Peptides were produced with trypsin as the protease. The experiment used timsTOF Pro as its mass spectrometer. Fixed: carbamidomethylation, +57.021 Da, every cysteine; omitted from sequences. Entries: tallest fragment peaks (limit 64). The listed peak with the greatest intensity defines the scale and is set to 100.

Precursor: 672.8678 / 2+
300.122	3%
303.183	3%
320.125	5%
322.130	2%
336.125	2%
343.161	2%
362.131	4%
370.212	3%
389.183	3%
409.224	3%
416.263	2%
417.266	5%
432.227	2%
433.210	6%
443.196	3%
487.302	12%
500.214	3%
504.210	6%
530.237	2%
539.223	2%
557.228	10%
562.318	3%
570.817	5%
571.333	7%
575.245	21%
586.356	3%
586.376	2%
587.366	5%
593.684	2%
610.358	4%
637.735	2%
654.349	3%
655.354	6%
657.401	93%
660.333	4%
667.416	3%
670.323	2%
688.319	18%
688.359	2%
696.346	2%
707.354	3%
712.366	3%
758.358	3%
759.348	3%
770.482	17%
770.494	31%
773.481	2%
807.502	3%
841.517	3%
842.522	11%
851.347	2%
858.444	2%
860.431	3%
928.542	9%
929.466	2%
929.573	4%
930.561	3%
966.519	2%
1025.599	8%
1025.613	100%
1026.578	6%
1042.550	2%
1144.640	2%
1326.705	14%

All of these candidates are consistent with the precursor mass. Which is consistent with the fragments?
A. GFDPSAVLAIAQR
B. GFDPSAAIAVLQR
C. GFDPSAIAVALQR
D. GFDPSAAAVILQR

(C)

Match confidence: very strong
What each peak is:
303.183 → y2+
416.263 → y3+
487.302 → y4+
586.376 → y5+
657.401 → y6+
770.494 → y7+
841.517 → y8+
928.542 → y9+
1025.613 → y10+
570.817 → y11++
320.125 → b3+
504.210 → b5+
575.245 → b6+
688.319 → b7+
858.444 → b9+
929.466 → b10+
1042.550 → b11+
562.318 → y11-NH3++
557.228 → b6-H2O+
670.323 → b7-H2O+
660.333 → a7+
300.122 → internal DPS